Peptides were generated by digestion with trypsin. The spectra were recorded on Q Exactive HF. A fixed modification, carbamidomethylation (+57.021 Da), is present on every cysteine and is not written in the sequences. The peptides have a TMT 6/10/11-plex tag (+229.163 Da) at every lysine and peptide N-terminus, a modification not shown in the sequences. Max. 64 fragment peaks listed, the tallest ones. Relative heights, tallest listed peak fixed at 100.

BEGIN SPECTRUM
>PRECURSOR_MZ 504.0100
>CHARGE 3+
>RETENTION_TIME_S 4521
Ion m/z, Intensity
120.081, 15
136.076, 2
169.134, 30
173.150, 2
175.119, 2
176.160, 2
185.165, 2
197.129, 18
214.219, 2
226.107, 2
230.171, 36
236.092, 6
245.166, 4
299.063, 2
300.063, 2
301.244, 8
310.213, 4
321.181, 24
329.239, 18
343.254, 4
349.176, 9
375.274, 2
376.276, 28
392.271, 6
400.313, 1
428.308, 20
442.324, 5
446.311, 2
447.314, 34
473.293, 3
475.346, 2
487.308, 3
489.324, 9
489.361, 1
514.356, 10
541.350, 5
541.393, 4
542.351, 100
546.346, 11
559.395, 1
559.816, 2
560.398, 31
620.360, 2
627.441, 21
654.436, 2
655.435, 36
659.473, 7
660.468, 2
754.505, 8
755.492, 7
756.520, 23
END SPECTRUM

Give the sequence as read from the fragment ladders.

Precursor neutral mass is 1509.008 Da (m/z 504.0100, charge state 3+).

y-ion ladder, read starting at the C-terminus, from H2O plus a proton (19.018):
y1 376.276: +357.258 = K(+229.16)
y2 447.314: +71.038 = A
y3 560.398: +113.084 = L/I
y4 659.473: +99.075 = V
y5 756.520: +97.047 = P
MH+ exceeds the last y ion by 753.50, corresponding to a gap, left open

From a start of one proton (1.007), the b ions read from the N-terminal end:
b1 329.239: +328.232 = V with the terminal +229.16
b2 428.308: +99.069 = V
b3 542.351: +114.043 = N
b4 655.435: +113.084 = L/I
b5 754.505: +99.070 = V

The spectrum is assigned to VVNIVPVIAK, calculated mass 1509.006 Da. The mass differences alone cannot distinguish L from I.

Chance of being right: 99%
Interpreted peaks:
b(3) 542.351
intact tag 230.171
b(4) 655.435
y(2) 447.314
y(3) 560.398
int. VP-CO 169.134
y(1) 376.276
y(5) 756.520
a(4) 627.441
b(2) 428.308
int. VP 197.129
b(1) 329.239
a(3) 514.356
b(5) 754.505
a(1) 301.244
y(4) 659.473
int. IVP 310.213
a(2) 400.313